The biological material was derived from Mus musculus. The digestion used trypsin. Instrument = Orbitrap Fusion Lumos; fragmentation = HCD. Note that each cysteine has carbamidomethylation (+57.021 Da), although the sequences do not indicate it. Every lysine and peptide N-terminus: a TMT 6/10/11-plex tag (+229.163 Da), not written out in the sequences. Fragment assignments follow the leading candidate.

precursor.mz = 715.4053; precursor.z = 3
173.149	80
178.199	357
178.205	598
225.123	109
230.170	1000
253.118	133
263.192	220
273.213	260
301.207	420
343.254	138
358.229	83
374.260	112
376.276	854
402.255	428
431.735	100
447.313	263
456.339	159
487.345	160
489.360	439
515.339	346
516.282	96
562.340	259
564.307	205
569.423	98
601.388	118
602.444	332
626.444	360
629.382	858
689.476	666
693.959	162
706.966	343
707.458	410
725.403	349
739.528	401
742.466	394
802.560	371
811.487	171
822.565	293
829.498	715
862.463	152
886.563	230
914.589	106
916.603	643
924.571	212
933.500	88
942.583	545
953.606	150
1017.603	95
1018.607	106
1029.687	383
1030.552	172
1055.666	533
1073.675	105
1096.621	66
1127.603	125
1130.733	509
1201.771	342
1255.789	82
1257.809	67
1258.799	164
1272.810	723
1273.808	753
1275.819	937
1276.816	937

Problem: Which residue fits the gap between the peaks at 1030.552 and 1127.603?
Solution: The match is proline (P): gap 97.051, residue mass 97.053.

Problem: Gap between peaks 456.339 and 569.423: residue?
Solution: A residue mass of 113.084, that of leucine or isoleucine (L/I), matches the observed gap of 113.084.

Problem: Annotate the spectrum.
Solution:
376.276	y_1 +K
447.313	y_2 +A
562.340	y_3 +D
725.403	y_4 +Y
862.463	y_5 +H
431.735	y_5 2+
933.500	y_6 +A
1030.552	y_7 +P
1127.603	y_8 +P
564.307	y_8 2+
343.254	b_1 +L
456.339	b_2 +I
569.423	b_3 +L
626.444	b_4 +G
739.528	b_5 +L
886.563	b_6 +M(ox)
1017.603	b_7 +M
822.565	b_6-CH4SO
953.606	b_7-CH4SO
230.170	tag ion
1018.607	b_7 isotope

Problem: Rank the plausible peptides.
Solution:
  LILGLM(ox)MPPAHYDAK [very likely]
Probable co-eluting peptide: ATLNLSLLK [z=2] - b_2 402.255, y_2 489.360, b_3 515.339, y_3 602.444, b_4 629.382, y_4 689.476, b_5 742.466, y_5 802.560, b_6 829.498, y_6 916.603, b_7 942.583, y_7 1029.687, b_8 1055.666, y_8 1130.733